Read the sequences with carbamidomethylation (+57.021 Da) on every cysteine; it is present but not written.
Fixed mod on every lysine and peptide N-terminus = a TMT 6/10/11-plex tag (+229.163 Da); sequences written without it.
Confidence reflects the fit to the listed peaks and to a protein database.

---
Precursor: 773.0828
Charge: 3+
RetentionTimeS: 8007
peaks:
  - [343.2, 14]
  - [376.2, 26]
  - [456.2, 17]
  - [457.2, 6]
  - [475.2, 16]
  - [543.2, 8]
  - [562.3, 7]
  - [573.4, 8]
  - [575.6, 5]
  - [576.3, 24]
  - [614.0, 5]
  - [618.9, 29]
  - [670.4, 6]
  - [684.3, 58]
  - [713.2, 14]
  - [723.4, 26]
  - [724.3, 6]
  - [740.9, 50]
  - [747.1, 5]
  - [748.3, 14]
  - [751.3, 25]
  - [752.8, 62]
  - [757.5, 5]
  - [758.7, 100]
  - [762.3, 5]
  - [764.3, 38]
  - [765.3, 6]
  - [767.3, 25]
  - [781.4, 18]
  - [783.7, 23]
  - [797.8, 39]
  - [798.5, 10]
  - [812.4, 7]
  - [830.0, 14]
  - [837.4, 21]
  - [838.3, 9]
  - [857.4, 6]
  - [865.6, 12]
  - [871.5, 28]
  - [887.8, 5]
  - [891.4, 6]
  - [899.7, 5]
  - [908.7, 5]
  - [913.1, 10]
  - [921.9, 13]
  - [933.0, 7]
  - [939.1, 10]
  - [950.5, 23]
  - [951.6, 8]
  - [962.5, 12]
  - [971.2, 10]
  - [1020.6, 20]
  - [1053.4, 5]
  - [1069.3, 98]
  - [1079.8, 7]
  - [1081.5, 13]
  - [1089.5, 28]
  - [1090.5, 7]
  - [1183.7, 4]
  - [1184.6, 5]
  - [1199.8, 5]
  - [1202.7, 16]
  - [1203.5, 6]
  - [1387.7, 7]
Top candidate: LAEAHPDCLMLNFTVK
Reliability: 0.99
Other possibilities: none in contention
PTMs: only the fixed ones
Formula: C98[13C]8H171N23[15N]2O28S2
Theoretical neutral mass: 2316.2376 Da
Backbone bonds with an ion: 11 of 15
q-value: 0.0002
Precursor neutral mass: 2316.227 Da
Fragment matches: 343.2: b1; 376.2: y1; 475.2: y2; 543.2: b3; 562.3: b8 2+; 576.3: y3; 618.9: b9 2+; 684.3: b10 2+; 723.4: y4; 724.3: y4 isotope; 740.9: b11 2+; 751.3: b5; 767.3: precursor-H2O 3+; 783.7: y11 2+; 797.8: b12 2+; 837.4: y5; 838.3: y5 isotope; 871.5: b13 2+; 887.8: y13 2+; 913.1: b14-H2O 2+; 921.9: b14 2+; 950.5: y6; 951.6: y6 isotope; 962.5: b15-H2O 2+; 1081.5: y7

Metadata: Organism: Homo sapiens. Protease for the digest: trypsin. Acquisition: CID on Orbitrap Fusion. Expect fragment mass errors of up to 0.5 m/z.